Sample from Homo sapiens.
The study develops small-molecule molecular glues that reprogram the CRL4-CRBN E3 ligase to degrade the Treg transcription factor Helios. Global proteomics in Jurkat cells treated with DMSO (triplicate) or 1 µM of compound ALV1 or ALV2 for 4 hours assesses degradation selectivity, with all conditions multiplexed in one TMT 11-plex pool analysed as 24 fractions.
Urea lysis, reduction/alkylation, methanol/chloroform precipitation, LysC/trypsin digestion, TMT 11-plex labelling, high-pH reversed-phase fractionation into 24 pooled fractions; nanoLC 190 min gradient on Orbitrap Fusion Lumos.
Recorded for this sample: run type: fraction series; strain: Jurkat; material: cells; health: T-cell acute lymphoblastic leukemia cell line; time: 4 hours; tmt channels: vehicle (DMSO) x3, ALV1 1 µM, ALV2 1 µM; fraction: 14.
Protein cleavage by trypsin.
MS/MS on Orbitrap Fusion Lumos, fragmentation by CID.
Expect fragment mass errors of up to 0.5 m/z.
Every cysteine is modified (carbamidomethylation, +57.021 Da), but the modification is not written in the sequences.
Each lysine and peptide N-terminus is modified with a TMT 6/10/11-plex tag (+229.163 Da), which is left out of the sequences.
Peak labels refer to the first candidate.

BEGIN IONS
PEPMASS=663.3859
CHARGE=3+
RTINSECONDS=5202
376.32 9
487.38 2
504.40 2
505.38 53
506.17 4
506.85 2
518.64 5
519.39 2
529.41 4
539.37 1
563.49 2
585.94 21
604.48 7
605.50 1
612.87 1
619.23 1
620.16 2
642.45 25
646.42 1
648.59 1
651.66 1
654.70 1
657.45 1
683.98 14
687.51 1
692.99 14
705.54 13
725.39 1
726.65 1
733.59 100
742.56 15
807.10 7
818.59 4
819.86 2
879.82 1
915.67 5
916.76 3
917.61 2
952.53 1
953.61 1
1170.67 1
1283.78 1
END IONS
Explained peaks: y1 = 376.32, y2 = 505.38, y3 = 604.48, y4 = 705.54, y5 = 818.59, b7++ = 529.41, b8 = 1170.67, b9 = 1283.78, b9++ = 642.45, b10++ = 692.99, b11++ = 742.56, b12++ = 807.10, b10-H2O++ = 683.98, b11-H2O++ = 733.59, y3 iso1 = 605.50
Top candidate: SQVEQQQLITVEK
Confidence: high, 90%
Alternatives: none
Monoisotopic mass: 1987.1356 Da | Precursor error: +0.2 ppm | Matched intensity: 80% | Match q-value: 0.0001 | Protein's organism: Homo sapiens